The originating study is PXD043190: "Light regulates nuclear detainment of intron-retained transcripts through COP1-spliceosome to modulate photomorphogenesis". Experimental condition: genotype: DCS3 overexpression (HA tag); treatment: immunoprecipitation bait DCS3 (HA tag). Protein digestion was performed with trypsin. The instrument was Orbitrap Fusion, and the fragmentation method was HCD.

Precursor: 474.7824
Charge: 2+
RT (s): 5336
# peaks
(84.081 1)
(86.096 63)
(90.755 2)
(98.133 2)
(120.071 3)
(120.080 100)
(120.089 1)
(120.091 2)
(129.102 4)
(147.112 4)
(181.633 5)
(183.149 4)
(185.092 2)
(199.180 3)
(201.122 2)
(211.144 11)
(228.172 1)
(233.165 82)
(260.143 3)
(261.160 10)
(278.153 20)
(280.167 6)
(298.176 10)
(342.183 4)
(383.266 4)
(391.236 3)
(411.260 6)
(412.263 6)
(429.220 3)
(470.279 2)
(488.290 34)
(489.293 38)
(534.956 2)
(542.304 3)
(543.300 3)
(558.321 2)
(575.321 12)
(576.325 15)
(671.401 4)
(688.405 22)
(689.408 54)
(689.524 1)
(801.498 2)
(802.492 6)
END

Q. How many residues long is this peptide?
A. It contains 8 residues.

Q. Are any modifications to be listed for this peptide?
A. Nope.

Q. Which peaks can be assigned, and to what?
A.
y1 +K: 147.112
y2 +M: 278.153
y3 +L: 391.236
y4 +P: 488.290
y5 +S: 575.321
y6 +L: 688.405
y7 +I: 801.498
b2 +FI: 261.160
b5 +LSP: 558.321
y1-H2O: 129.102
y2-H2O: 260.143
y4-H2O: 470.279
a2: 233.165
int PL-CO: 183.149
int SP: 185.092
int LS: 201.122
int PL: 211.144
int LSP-H2O: 280.167
int LSP: 298.176
int PLM: 342.183
int ILSP: 411.260
imm(K-NH3): 84.081
imm(L/I): 86.096
imm(F): 120.080

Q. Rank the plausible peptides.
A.
  FILSPLMK, 99%

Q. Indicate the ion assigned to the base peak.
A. m/z 120.080 = imm(F); the immonium ion of phenylalanine.

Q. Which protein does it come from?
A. DNA-directed RNA polymerase subunit alpha (rpoA, P56762), residues 32 to 39.

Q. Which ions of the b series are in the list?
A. b2 and b5.